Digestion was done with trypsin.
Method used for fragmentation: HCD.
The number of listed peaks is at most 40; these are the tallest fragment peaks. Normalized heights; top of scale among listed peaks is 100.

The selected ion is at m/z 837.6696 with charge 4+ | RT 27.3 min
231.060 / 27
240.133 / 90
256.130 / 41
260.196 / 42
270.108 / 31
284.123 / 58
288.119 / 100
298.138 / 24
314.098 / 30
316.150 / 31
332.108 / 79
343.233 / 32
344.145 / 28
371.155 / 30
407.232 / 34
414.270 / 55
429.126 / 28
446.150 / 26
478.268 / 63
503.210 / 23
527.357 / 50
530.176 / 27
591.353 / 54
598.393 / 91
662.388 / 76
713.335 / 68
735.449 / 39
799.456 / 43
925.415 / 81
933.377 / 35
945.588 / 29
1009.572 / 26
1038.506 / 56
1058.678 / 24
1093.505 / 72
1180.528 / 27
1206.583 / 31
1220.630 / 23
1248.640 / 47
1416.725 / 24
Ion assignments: y2 at 260.196; y3 at 407.232; y4 at 478.268; y5 at 591.353; y6 at 662.388; y7 at 799.456; y9 at 1009.572; b9 at 933.377; y3-64 at 343.233; y4-64 at 414.270; y5-64 at 527.357; y6-64 at 598.393; y7-64 at 735.449; y9-64 at 945.588; b3-18 at 240.133; SPA internal at 256.130; TGE-18 internal at 270.108; APD internal at 284.123; TGE internal at 288.119; DLS-18 internal at 298.138; TDD-18 internal at 314.098; DLS internal at 316.150; TDD internal at 332.108; DDL internal at 344.145; NTDD internal at 446.150; PDAWSR internal at 713.335
Best hit: VTGETNTDDLSPAPDAWSRPDIPLHALAM(ox)LK
Estimated confidence: 0.90
Formula: C146H231N39O49S
Theoretical neutral mass: 3346.6504 Da
Precursor mass error: -0.3 ppm
Intensity explained: 71%
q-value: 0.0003
Order not fixed by the main ion series: V1-D9, L10-I22, P23-L24, L30-K31